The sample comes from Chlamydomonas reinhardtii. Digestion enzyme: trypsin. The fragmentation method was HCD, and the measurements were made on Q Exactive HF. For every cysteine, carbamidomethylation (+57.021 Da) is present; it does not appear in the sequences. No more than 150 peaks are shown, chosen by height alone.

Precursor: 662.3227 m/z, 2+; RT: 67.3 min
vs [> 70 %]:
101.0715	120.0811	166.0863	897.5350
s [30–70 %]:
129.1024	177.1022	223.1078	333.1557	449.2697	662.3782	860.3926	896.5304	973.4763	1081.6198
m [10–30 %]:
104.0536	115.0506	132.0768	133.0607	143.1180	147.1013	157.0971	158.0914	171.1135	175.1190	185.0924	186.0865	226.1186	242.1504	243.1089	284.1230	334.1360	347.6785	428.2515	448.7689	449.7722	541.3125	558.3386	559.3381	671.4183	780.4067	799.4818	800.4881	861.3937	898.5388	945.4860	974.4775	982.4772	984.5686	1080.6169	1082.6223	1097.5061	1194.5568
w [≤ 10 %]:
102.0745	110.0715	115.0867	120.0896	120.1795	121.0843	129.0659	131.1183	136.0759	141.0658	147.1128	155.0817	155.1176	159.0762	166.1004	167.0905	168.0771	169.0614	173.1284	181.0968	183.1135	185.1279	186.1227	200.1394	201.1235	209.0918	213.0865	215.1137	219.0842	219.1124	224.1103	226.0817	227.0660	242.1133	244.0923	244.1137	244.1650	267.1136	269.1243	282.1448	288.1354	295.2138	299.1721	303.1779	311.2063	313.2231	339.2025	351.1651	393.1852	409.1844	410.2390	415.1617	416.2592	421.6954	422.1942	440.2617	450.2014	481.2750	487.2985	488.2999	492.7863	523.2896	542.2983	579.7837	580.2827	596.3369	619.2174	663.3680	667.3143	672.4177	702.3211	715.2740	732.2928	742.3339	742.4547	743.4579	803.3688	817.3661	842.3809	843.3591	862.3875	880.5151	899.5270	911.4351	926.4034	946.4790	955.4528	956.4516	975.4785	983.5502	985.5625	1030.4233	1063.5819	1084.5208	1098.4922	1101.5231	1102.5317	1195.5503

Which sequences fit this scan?
KLADNCTGLQGF, probability 99%

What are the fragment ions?
166.0863 = y1, 101.0715 = imm. Q, 120.0811 = imm. F, 223.1078 = y2, 860.3926 = b8, 973.4763 = b9, 333.1557 = y3-H2O, 861.3937 = b8 iso1, 974.4775 = b9 iso1, 945.4860 = a9, 334.1360 = y3-NH3, 428.2515 = b4, 1101.5231 = b10, 351.1651 = y3, 803.3688 = b7, 1102.5317 = b10 iso1, 313.2231 = b3, 167.0905 = y1 iso1, 843.3591 = b8-NH3, 842.3809 = b8-H2O, 956.4516 = b9-NH3, 224.1103 = y2 iso1, 422.1942 = b8-NH3^2+, 121.0843 = imm. F iso1, 410.2390 = b4-H2O, 702.3211 = b6, 421.6954 = b8-H2O^2+, 579.7837 = b11^2+, 102.0745 = imm. Q iso1, 975.4785 = b9 iso2, 393.1852 = b7-H2O^2+, 542.2983 = b5, 580.2827 = b11^2+ iso1, 955.4528 = b9-H2O, 295.2138 = b3-H2O, 299.1721 = internal GLQ, 1084.5208 = b10-NH3

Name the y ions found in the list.
y1, y2 and y3.

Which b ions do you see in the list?
b3, b4, b5, b6, b7, b8, b9, b10 and b11.

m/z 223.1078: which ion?
The ion y2 gives the peak at m/z 223.1078; it corresponds to the last 2 residues (GF), charge 1+.